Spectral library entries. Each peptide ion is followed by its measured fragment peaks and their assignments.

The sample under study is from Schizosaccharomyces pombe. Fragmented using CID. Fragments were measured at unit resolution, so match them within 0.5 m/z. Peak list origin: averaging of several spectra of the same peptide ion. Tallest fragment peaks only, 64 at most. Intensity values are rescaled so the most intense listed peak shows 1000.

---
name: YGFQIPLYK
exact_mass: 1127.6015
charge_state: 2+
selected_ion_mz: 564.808
mz: [221.10, 276.00, 310.20, 323.10, 367.90, 388.90, 418.20, 419.90, 423.20, 436.20, 446.20, 451.20, 451.80, 454.80, 465.00, 478.80, 480.10, 483.00, 490.90, 492.30, 493.20, 496.00, 497.10, 500.90, 510.90, 520.20, 521.20, 522.20, 528.30, 529.10, 532.00, 533.10, 534.10, 535.10, 536.20, 537.20, 540.40, 541.60, 542.40, 546.30, 547.20, 548.00, 549.30, 549.90, 551.40, 552.50, 553.30, 555.00, 556.00, 581.10, 592.10, 609.10, 610.20, 633.20, 634.30, 761.30, 762.40, 776.70, 819.30, 908.30, 909.20, 965.30, 982.10, 1000.40]
rel_int: [74, 58, 70, 132, 74, 67, 56, 51, 64, 54, 106, 76, 60, 330, 51, 115, 63, 56, 54, 245, 68, 252, 65, 471, 95, 1000, 121, 69, 78, 259, 88, 111, 120, 109, 135, 85, 292, 89, 236, 499, 651, 249, 232, 138, 69, 87, 65, 638, 769, 92, 174, 482, 61, 480, 97, 548, 87, 53, 124, 224, 81, 146, 269, 56]
ion: [null, null, null, null, "b3+", null, null, null, "y3+", null, null, null, null, "y7++", null, null, null, "y8++", null, null, null, "b4+", "b4+ isotope", null, null, "y4+", "y4+ isotope", null, null, null, null, null, null, null, null, null, null, null, null, null, null, null, null, null, null, null, null, null, "parent-H2O++", "a5+", "b5-NH3+", "b5+", "b5+ isotope", "y5+", "y5+ isotope", "y6+", "y6+ isotope", null, "b7+", "y7+", "y7+ isotope", "y8+ or b8-NH3+", null, null]
Estimated confidence: 99%

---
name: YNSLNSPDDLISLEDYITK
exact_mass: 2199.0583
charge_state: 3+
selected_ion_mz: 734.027
mz: [484.80, 494.30, 524.40, 541.50, 560.30, 592.20, 608.20, 616.80, 618.00, 639.40, 640.30, 641.40, 642.50, 651.60, 660.40, 661.50, 679.40, 698.00, 699.20, 706.60, 707.70, 709.00, 711.30, 713.50, 715.60, 716.90, 717.30, 718.50, 719.50, 722.10, 722.90, 725.60, 761.40, 768.40, 769.50, 772.70, 781.60, 804.80, 805.50, 822.50, 823.50, 838.90, 855.40, 881.40, 882.50, 883.30, 906.40, 920.60, 950.60, 953.10, 968.50, 969.40, 970.50, 977.10, 1006.30, 1018.70, 1027.70, 1102.40, 1119.40, 1120.50, 1232.60, 1233.60, 1301.40, 1302.50]
rel_int: [135, 205, 136, 105, 150, 174, 124, 519, 126, 280, 94, 89, 98, 296, 271, 89, 133, 156, 181, 123, 932, 110, 95, 151, 192, 261, 140, 113, 107, 524, 139, 146, 188, 906, 218, 90, 224, 165, 117, 204, 107, 122, 178, 284, 92, 94, 98, 266, 148, 88, 1000, 312, 86, 700, 113, 138, 559, 92, 405, 150, 217, 99, 145, 94]
ion: [null, null, "y4+", "y9++", "b10++", "b5+", null, "b11++", null, "y5+", "y5+ isotope", null, null, null, "b12++", null, "b6+", null, null, null, null, null, null, null, null, "b13++", null, null, null, null, null, null, "y13++", "y6+", "y6+ isotope", null, "b14++", null, null, null, null, "b15++", null, "y7+", "y7+ isotope", null, null, "b16++", null, null, "y8+", "y8+ isotope", null, "b17++", "b9+", null, "b18++", null, "b10+", "b10+ isotope", "b11+", "b11+ isotope", null, null]
Estimated confidence: 99%

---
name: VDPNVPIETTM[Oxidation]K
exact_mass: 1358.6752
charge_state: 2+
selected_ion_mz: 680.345
mz: [212.20, 311.30, 426.30, 496.40, 497.30, 508.30, 525.20, 526.30, 541.60, 564.60, 573.40, 625.40, 630.90, 661.80, 662.40, 670.60, 671.90, 735.40, 771.40, 835.40, 836.40, 864.40, 934.40, 1145.50]
rel_int: [14, 38, 25, 23, 11, 16, 296, 17, 20, 23, 1000, 16, 23, 11, 20, 25, 22, 10, 16, 601, 55, 16, 31, 20]
ion: [null, null, "b4+", "y4+", null, "b5-NH3+", "b5+", "b5+ isotope", null, null, "y10++", null, "y11++", null, null, null, null, "b7+", null, "y7+", null, "b8+", "y8+", null]
Estimated confidence: 99%

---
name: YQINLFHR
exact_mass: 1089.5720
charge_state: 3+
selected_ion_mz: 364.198
mz: [119.00, 120.00, 136.10, 147.00, 175.10, 181.10, 187.30, 228.10, 230.00, 251.40, 252.10, 261.20, 262.10, 275.10, 278.80, 292.10, 293.20, 303.90, 308.10, 312.20, 319.20, 322.40, 328.30, 332.60, 333.70, 335.90, 338.00, 341.40, 342.50, 343.70, 344.30, 345.50, 346.30, 347.00, 348.50, 349.70, 351.60, 352.90, 354.60, 355.40, 357.70, 358.70, 391.80, 400.40, 402.70, 416.10, 417.40, 426.00, 439.00, 443.40, 447.40, 448.50, 454.40, 455.70, 456.40, 459.40, 460.30, 464.10, 519.30, 544.50, 572.40, 615.30, 632.30, 697.20]
rel_int: [16, 37, 132, 28, 21, 52, 15, 28, 15, 25, 22, 22, 25, 80, 31, 183, 27, 20, 24, 97, 15, 16, 29, 16, 20, 17, 16, 44, 23, 64, 41, 46, 119, 28, 43, 32, 24, 352, 99, 96, 69, 136, 66, 1000, 17, 18, 21, 15, 24, 151, 25, 20, 39, 343, 72, 128, 29, 75, 33, 15, 68, 25, 45, 16]
ion: [null, "imm. F", "imm. Y", null, "y1+", null, null, null, null, null, null, null, null, null, null, "b2+", null, null, null, "y2+", null, null, null, null, null, null, null, null, null, "y5++", null, null, null, null, null, null, null, null, null, null, null, null, null, "y6++", null, null, null, null, null, null, null, null, null, null, null, "y3+", "y3+ isotope", null, "b4+", null, "y4+", null, "b5+", null]
Estimated confidence: 99%